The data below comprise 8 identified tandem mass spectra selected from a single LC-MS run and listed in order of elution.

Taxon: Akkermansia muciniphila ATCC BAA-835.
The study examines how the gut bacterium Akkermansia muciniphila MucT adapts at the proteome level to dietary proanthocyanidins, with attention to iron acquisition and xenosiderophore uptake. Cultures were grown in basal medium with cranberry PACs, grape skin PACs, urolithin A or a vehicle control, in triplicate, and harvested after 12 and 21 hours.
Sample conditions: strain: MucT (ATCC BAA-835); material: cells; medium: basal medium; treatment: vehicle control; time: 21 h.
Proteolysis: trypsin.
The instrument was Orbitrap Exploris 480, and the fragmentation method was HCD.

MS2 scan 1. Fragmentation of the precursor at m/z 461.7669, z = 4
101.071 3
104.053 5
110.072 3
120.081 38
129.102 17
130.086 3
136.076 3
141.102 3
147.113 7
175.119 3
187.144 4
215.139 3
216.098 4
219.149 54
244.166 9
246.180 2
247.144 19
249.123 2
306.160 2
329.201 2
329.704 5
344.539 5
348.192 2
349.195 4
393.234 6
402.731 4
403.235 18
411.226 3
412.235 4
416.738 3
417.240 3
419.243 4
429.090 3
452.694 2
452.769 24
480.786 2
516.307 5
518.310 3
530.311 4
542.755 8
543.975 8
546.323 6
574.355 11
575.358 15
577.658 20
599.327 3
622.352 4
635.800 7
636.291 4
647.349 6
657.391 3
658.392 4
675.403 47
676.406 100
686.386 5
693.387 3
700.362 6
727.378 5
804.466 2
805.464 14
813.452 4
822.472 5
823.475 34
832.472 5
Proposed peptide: LTVRDLDAKGKEVLMR (fairly high, 90%)
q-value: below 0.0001
Organism: Akkermansia muciniphila
Precursor neutral mass: 1843.038 Da
Residues the ladder does not order: V3-D7, G10-K11
Peak assignments:
101.071 3 ?
104.053 5 M immonium
110.072 3 ?
120.081 38 ?
129.102 17 ?
130.086 3 ?
136.076 3 ?
141.102 3 ?
147.113 7 ?
175.119 3 y1
187.144 4 a2
215.139 3 b2
216.098 4 ?
219.149 54 ?
244.166 9 ?
246.180 2 ?
247.144 19 ?
249.123 2 ?
306.160 2 y2
329.201 2 ?
329.704 5 ?
344.539 5 y9+++
348.192 2 ?
349.195 4 ?
393.234 6 ?
402.731 4 ?
403.235 18 ?
411.226 3 ?
412.235 4 ?
416.738 3 y7++
417.240 3 ?
419.243 4 y3
429.090 3 ?
452.694 2 ?
452.769 24 ?
480.786 2 y8++
516.307 5 y9++
518.310 3 y4
530.311 4 ?
542.755 8 ?
543.975 8 y14+++
546.323 6 ?
574.355 11 ?
575.358 15 ?
577.658 20 y15+++
599.327 3 ?
622.352 4 ?
635.800 7 ?
636.291 4 ?
647.349 6 y5
657.391 3 ?
658.392 4 ?
675.403 47 ?
676.406 100 ?
686.386 5 ?
693.387 3 ?
700.362 6 ?
727.378 5 ?
804.466 2 ?
805.464 14 ?
813.452 4 b7
822.472 5 ?
823.475 34 ?
832.472 5 y7
Probably mixed in: VFTLSQVK/2 at m/z 461.27, with y1 at 147.113, y2 at 246.180, b2 at 247.144, b3 at 348.192, y5 at 574.355, y6 at 675.403, y7 at 822.472

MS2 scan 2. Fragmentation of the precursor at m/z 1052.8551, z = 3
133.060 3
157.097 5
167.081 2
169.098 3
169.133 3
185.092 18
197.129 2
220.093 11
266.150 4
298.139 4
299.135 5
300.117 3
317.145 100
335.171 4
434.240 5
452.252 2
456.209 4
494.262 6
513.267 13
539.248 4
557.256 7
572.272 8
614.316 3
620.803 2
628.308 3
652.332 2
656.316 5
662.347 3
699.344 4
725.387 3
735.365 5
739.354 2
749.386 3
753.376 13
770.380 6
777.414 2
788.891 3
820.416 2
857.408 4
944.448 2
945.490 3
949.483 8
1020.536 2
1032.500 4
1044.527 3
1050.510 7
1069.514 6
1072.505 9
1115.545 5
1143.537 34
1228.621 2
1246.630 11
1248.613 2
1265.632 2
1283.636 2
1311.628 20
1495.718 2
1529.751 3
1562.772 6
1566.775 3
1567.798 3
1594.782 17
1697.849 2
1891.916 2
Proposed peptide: RAAEAEAASSQAPAPSVPEAPVPASAETPVPSN (high, 99%)
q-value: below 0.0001
Organism: Akkermansia muciniphila
Precursor neutral mass: 3155.543 Da
Residues the ladder does not order: R1-E6, P15-S16, P18-A20, P21-V22, P23-E27, P29-V30
Peak assignments:
133.060 3 y1
157.097 5 int PS-CO
167.081 2 int PS-H2O
169.098 3 int AP
169.133 3 int VP-CO
185.092 18 int PS
197.129 2 int VP
220.093 11 y2
266.150 4 int PAP
298.139 4 int PEA
299.135 5 y3-H2O
300.117 3 y3-NH3
317.145 100 y3
335.171 4 ?
434.240 5 ?
452.252 2 int PAPSV
456.209 4 int PASAE
494.262 6 int PEAPV
513.267 13 y5
539.248 4 ?
557.256 7 int PASAET
572.272 8 b12++
614.316 3 y6
620.803 2 b13++
628.308 3 b6
652.332 2 ?
656.316 5 b14++
662.347 3 ?
699.344 4 b7
725.387 3 ?
735.365 5 ?
739.354 2 b16-H2O++
749.386 3 ?
753.376 13 ?
770.380 6 b8
777.414 2 ?
788.891 3 b17-H2O++
820.416 2 ?
857.408 4 b9
944.448 2 b10
945.490 3 ?
949.483 8 ?
1020.536 2 ?
1032.500 4 ?
1044.527 3 b22++
1050.510 7 ?
1069.514 6 y11
1072.505 9 b11
1115.545 5 a12
1143.537 34 b12
1228.621 2 ?
1246.630 11 ?
1248.613 2 y13-NH3
1265.632 2 y13
1283.636 2 a14
1311.628 20 b14
1495.718 2 b16
1529.751 3 ?
1562.772 6 y16
1566.775 3 ?
1567.798 3 ?
1594.782 17 b17
1697.849 2 ?
1891.916 2 b20

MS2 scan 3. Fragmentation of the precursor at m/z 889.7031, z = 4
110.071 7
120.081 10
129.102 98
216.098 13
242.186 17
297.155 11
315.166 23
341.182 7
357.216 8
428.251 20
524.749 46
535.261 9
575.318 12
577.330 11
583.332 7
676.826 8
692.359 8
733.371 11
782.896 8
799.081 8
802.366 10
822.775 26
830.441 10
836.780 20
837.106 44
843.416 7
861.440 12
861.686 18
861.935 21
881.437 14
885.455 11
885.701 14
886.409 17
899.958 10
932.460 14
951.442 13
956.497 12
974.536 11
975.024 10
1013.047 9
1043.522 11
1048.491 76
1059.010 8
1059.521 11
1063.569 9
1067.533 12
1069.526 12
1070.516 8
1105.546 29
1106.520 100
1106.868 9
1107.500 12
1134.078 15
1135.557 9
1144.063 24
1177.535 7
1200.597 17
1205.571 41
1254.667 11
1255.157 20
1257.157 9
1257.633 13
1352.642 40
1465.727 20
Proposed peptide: IKDCGGIDLQILGIGRTGHIGFNEPGSDDTTVTR (fairly high, 90%)
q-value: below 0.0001
Organism: Akkermansia muciniphila
Precursor neutral mass: 3554.783 Da
Residues the ladder does not order: C4-D8, L9-Q10, G13-I14, G15-H19, I20-N23, G26-D28, T30-R34
Peak assignments:
110.071 7 H immonium
120.081 10 F immonium
129.102 98 ?
216.098 13 ?
242.186 17 b2
297.155 11 ?
315.166 23 ?
341.182 7 ?
357.216 8 b3
428.251 20 ?
524.749 46 y10++
535.261 9 ?
575.318 12 ?
577.330 11 y5
583.332 7 ?
676.826 8 ?
692.359 8 y6
733.371 11 ?
782.896 8 ?
799.081 8 ?
802.366 10 b8
822.775 26 ?
830.441 10 ?
836.780 20 b24+++
837.106 44 ?
843.416 7 ?
861.440 12 y33++++
861.686 18 y33++++ iso1
861.935 21 y33++++ iso2
881.437 14 ?
885.455 11 prec-NH3++++
885.701 14 prec-NH3++++ iso1
886.409 17 ?
899.958 10 ?
932.460 14 ?
951.442 13 y9
956.497 12 ?
974.536 11 b19++
975.024 10 ?
1013.047 9 ?
1043.522 11 b10
1048.491 76 y10
1059.010 8 y20++
1059.521 11 y20++ iso1
1063.569 9 ?
1067.533 12 ?
1069.526 12 ?
1070.516 8 ?
1105.546 29 y32+++
1106.520 100 ?
1106.868 9 ?
1107.500 12 ?
1134.078 15 ?
1135.557 9 y22-NH3++
1144.063 24 y22++
1177.535 7 y11
1200.597 17 y23++
1205.571 41 ?
1254.667 11 b24++
1255.157 20 b24++ iso1
1257.157 9 y24++
1257.633 13 ?
1352.642 40 ?
1465.727 20 ?

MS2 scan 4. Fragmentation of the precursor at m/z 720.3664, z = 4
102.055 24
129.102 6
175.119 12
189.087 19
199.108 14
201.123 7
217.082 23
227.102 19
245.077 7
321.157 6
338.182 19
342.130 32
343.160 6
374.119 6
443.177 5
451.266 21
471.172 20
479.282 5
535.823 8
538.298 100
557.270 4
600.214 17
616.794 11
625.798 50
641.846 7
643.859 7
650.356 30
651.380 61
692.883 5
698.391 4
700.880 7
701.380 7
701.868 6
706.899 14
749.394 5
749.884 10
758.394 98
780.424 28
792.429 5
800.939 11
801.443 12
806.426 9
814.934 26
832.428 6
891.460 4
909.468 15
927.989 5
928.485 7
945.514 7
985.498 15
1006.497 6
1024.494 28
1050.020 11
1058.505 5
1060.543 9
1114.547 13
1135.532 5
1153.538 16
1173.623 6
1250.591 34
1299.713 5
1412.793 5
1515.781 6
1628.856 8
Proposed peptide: SEPSRFKIDLLNDIPEDEEISLYR (high, 99%)
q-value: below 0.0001
Organism: Akkermansia muciniphila
Precursor neutral mass: 2877.436 Da
Residues the ladder does not order: S1-E2, P3-R5, F6-K7
Peak assignments:
102.055 24 E immonium
129.102 6 ?
175.119 12 y1
189.087 19 a2
199.108 14 int EP-CO
201.123 7 int IS
217.082 23 b2
227.102 19 int EP
245.077 7 int ED
321.157 6 y2-NH3
338.182 19 y2
342.130 32 int PED
343.160 6 int LND
374.119 6 int EDE
443.177 5 ?
451.266 21 y3
471.172 20 int PEDE
479.282 5 ?
535.823 8 ?
538.298 100 y4
557.270 4 b5
600.214 17 int PEDEE
616.794 11 y10-H2O++
625.798 50 y10++
641.846 7 ?
643.859 7 b11++
650.356 30 ?
651.380 61 y5
692.883 5 ?
698.391 4 ?
700.880 7 b12++
701.380 7 b12++ iso1
701.868 6 ?
706.899 14 ?
749.394 5 b13-H2O++
749.884 10 b13-NH3++
758.394 98 b13++
780.424 28 y6
792.429 5 ?
800.939 11 ?
801.443 12 ?
806.426 9 b14-NH3++
814.934 26 b14++
832.428 6 b7
891.460 4 y7-H2O
909.468 15 y7
927.989 5 b16++
928.485 7 b8-NH3
945.514 7 b8
985.498 15 b17++
1006.497 6 ?
1024.494 28 y8
1050.020 11 b18++
1058.505 5 ?
1060.543 9 b9
1114.547 13 b19++
1135.532 5 y9-H2O
1153.538 16 y9
1173.623 6 b10
1250.591 34 y10
1299.713 5 ?
1412.793 5 ?
1515.781 6 b13
1628.856 8 b14

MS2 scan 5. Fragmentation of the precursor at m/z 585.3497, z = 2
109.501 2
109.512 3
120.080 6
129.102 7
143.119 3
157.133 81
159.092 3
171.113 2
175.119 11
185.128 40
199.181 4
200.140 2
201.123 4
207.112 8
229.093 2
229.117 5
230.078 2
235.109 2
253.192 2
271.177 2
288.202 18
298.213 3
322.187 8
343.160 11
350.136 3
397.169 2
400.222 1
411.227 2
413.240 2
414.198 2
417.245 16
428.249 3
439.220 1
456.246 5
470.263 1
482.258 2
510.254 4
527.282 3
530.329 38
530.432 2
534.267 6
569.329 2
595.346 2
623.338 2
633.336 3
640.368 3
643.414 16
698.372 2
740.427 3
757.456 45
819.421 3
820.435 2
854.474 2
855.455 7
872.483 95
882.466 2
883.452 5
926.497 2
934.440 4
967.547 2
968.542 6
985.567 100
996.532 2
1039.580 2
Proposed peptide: AIIDNLLEIR (high, 99%)
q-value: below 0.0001
Organism: Akkermansia muciniphila
Precursor neutral mass: 1168.685 Da
Residues the ladder does not order: A1-I2
Peak assignments:
109.501 2 ?
109.512 3 ?
120.080 6 ?
129.102 7 ?
143.119 3 ?
157.133 81 a2
159.092 3 ?
171.113 2 ?
175.119 11 y1
185.128 40 b2
199.181 4 ?
200.140 2 ?
201.123 4 int ID-CO
207.112 8 ?
229.093 2 ?
229.117 5 int ID
230.078 2 int DN
235.109 2 ?
253.192 2 ?
271.177 2 y2-NH3
288.202 18 y2
298.213 3 b3
322.187 8 ?
343.160 11 int IDN
350.136 3 ?
397.169 2 ?
400.222 1 y3-NH3
411.227 2 ?
413.240 2 b4
414.198 2 ?
417.245 16 y3
428.249 3 ?
439.220 1 ?
456.246 5 int IIDN
470.263 1 int NLLE
482.258 2 ?
510.254 4 b5-NH3
527.282 3 b5
530.329 38 y4
530.432 2 ?
534.267 6 ?
569.329 2 ?
595.346 2 ?
623.338 2 b6-NH3
633.336 3 ?
640.368 3 b6
643.414 16 y5
698.372 2 ?
740.427 3 y6-NH3
757.456 45 y6
819.421 3 ?
820.435 2 ?
854.474 2 y7-H2O
855.455 7 y7-NH3
872.483 95 y7
882.466 2 ?
883.452 5 ?
926.497 2 ?
934.440 4 ?
967.547 2 y8-H2O
968.542 6 y8-NH3
985.567 100 y8
996.532 2 ?
1039.580 2 ?

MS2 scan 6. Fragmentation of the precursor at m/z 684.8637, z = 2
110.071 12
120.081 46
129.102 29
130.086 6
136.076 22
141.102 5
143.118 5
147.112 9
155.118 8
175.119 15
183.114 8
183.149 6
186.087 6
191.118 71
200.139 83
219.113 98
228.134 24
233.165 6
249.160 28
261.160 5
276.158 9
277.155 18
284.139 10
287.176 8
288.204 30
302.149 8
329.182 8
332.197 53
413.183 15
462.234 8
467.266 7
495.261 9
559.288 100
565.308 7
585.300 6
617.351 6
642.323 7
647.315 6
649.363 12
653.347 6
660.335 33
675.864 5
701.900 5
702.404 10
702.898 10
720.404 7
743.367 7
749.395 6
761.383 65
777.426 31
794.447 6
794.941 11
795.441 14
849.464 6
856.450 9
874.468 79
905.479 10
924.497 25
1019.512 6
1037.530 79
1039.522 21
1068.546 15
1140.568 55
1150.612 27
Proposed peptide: AFLYLTTPWEK (high, 99%)
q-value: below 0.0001
Organism: Akkermansia muciniphila
Precursor neutral mass: 1367.713 Da
Residues the ladder does not order: A1-F2
Peak assignments:
110.071 12 ?
120.081 46 F immonium
129.102 29 y1-H2O
130.086 6 y1-NH3
136.076 22 Y immonium
141.102 5 ?
143.118 5 ?
147.112 9 y1
155.118 8 ?
175.119 15 ?
183.114 8 ?
183.149 6 ?
186.087 6 ?
191.118 71 a2
200.139 83 ?
219.113 98 b2
228.134 24 ?
233.165 6 int FL-CO
249.160 28 int LY-CO
261.160 5 int FL
276.158 9 y2
277.155 18 int LY
284.139 10 int PW
287.176 8 ?
288.204 30 ?
302.149 8 ?
329.182 8 ?
332.197 53 b3
413.183 15 int PWE
462.234 8 y3
467.266 7 a4
495.261 9 b4
559.288 100 y4
565.308 7 ?
585.300 6 ?
617.351 6 ?
642.323 7 y5-H2O
647.315 6 ?
649.363 12 ?
653.347 6 ?
660.335 33 y5
675.864 5 prec-H2O++
701.900 5 ?
702.404 10 ?
702.898 10 ?
720.404 7 ?
743.367 7 y6-H2O
749.395 6 ?
761.383 65 y6
777.426 31 ?
794.447 6 ?
794.941 11 ?
795.441 14 ?
849.464 6 ?
856.450 9 y7-H2O
874.468 79 y7
905.479 10 ?
924.497 25 ?
1019.512 6 y8-H2O
1037.530 79 y8
1039.522 21 ?
1068.546 15 ?
1140.568 55 ?
1150.612 27 y9
Probably mixed in: NITDFGAFVDLR/2 at m/z 684.35, with y1 at 175.119, b2 at 228.134, y2 at 288.204, b3 at 329.182, y5 at 649.363, y6 at 720.404, y7 at 777.426, y8 at 924.497, y9 at 1039.522, y10 at 1140.568

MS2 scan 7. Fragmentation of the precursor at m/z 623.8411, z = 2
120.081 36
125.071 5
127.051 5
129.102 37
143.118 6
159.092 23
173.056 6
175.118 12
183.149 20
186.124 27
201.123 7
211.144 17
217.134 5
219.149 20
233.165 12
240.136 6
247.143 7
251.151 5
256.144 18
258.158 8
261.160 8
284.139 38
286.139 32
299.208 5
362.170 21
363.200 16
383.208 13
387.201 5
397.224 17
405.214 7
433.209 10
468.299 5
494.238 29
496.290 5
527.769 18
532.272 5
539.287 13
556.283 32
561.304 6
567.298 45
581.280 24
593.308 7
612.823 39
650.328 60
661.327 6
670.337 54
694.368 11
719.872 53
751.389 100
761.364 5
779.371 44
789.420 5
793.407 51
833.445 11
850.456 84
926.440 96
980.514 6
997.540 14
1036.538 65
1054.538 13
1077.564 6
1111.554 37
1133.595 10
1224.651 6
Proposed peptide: LPWVGIGWYR (high, 99%)
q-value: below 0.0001
Organism: Akkermansia muciniphila
Precursor neutral mass: 1245.668 Da
Residues the ladder does not order: G7-Y9
Peak assignments:
120.081 36 ?
125.071 5 ?
127.051 5 ?
129.102 37 ?
143.118 6 ?
159.092 23 W immonium
173.056 6 ?
175.118 12 y1
183.149 20 a2
186.124 27 ?
201.123 7 ?
211.144 17 b2
217.134 5 ?
219.149 20 ?
233.165 12 ?
240.136 6 ?
247.143 7 ?
251.151 5 ?
256.144 18 ?
258.158 8 ?
261.160 8 ?
284.139 38 ?
286.139 32 ?
299.208 5 ?
362.170 21 ?
363.200 16 ?
383.208 13 int PWV
387.201 5 ?
397.224 17 b3
405.214 7 ?
433.209 10 ?
468.299 5 a4
494.238 29 ?
496.290 5 b4
527.769 18 ?
532.272 5 ?
539.287 13 ?
556.283 32 ?
561.304 6 ?
567.298 45 y9++
581.280 24 y4
593.308 7 ?
612.823 39 ?
650.328 60 ?
661.327 6 ?
670.337 54 ?
694.368 11 y5
719.872 53 ?
751.389 100 y6
761.364 5 ?
779.371 44 ?
789.420 5 ?
793.407 51 ?
833.445 11 ?
850.456 84 y7
926.440 96 ?
980.514 6 ?
997.540 14 ?
1036.538 65 y8
1054.538 13 ?
1077.564 6 ?
1111.554 37 ?
1133.595 10 y9
1224.651 6 ?
Probably mixed in: GDIFVDLGKFEGVMTSR/3 at m/z 624.32, with b2 at 173.056, b3 at 286.139, y3 at 363.200, b4 at 433.209, y4 at 494.238, y5 at 593.308, y6 at 650.328, y7 at 779.371, y8 at 926.440, y9 at 1054.538, y10 at 1111.554

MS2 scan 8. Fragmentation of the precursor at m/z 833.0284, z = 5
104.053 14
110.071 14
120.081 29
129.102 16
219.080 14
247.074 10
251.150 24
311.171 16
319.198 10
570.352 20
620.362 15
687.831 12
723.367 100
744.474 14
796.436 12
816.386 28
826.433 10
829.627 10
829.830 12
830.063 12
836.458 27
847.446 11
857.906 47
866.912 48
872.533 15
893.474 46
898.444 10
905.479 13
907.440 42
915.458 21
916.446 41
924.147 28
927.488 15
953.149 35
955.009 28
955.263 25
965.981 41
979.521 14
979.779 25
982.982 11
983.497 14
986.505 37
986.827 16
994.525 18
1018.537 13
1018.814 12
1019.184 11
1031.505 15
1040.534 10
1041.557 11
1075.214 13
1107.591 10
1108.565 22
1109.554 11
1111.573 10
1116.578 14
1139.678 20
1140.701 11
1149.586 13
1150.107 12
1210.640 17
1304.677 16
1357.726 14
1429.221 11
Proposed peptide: HLSEIEQELSHAAGETVVMSFTPHLIPVNTGICSTITAK (fairly high, 90%)
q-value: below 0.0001
Organism: Akkermansia muciniphila
Precursor neutral mass: 4160.106 Da
Residues the ladder does not order: H1-L2, S3-A12, A13-E15, S20-L25, P27-V28, S34-I36, T37-K39
Peak assignments:
104.053 14 M immonium
110.071 14 H immonium
120.081 29 F immonium
129.102 16 y1-H2O
219.080 14 int MS
247.074 10 ?
251.150 24 b2
311.171 16 int PVN
319.198 10 y3
570.352 20 ?
620.362 15 y6
687.831 12 b12++
723.367 100 y7
744.474 14 ?
796.436 12 ?
816.386 28 b15++
826.433 10 ?
829.627 10 prec-NH3^5
829.830 12 prec-NH3^5 iso1
830.063 12 ?
836.458 27 y8
847.446 11 ?
857.906 47 b16-H2O++
866.912 48 b16++
872.533 15 ?
893.474 46 y9
898.444 10 ?
905.479 13 ?
907.440 42 b17-H2O++
915.458 21 b25+++
916.446 41 b17++
924.147 28 ?
927.488 15 ?
953.149 35 b26+++
955.009 28 ?
955.263 25 ?
965.981 41 b18++
979.521 14 ?
979.779 25 ?
982.982 11 ?
983.497 14 ?
986.505 37 ?
986.827 16 ?
994.525 18 y10
1018.537 13 b28+++
1018.814 12 ?
1019.184 11 ?
1031.505 15 b19++
1040.534 10 ?
1041.557 11 y20-H2O++
1075.214 13 ?
1107.591 10 ?
1108.565 22 y11
1109.554 11 ?
1111.573 10 ?
1116.578 14 ?
1139.678 20 ?
1140.701 11 ?
1149.586 13 ?
1150.107 12 ?
1210.640 17 ?
1304.677 16 y13
1357.726 14 ?
1429.221 11 b26++